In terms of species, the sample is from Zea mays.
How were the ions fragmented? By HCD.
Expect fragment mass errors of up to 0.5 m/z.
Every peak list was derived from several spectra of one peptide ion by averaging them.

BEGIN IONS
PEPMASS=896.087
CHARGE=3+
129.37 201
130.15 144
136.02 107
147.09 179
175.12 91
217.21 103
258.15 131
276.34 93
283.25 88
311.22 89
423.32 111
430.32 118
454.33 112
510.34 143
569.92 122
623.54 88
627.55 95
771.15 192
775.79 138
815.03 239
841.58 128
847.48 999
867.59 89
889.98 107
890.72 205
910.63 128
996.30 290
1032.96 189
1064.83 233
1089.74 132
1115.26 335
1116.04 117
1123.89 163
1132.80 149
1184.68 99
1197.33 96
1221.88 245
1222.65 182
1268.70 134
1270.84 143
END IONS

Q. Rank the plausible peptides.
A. FPGGVTHSFTDSAEDRDMLLSFEK
Conf.: 99%

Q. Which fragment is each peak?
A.
147.09,y1
217.21,a2
258.15,y2-H2O
276.34,y2
423.32,y3
430.32,a5
510.34,y4
569.92,y9++
623.54,y5
627.55,y10++
771.15,y13++
815.03,y22+++
847.48,b23+++ or y23+++
867.59,y7
910.63,b17++
996.30,y17++
1064.83,y18++
1115.26,y19++
1132.80,b21++
1197.33,b22-H2O++
1221.88,y22++
1270.84,b23++

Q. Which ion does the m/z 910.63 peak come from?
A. The identity of the m/z 910.63 peak is b17++: the first 17 residues (FPGGVTHSFTDSAEDRD), charge 2+.

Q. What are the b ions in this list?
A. b17, b21 and b23.

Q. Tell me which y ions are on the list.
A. y1, y2, y3, y4, y5, y7, y9, y10, y13, y17, y18, y19 and y22.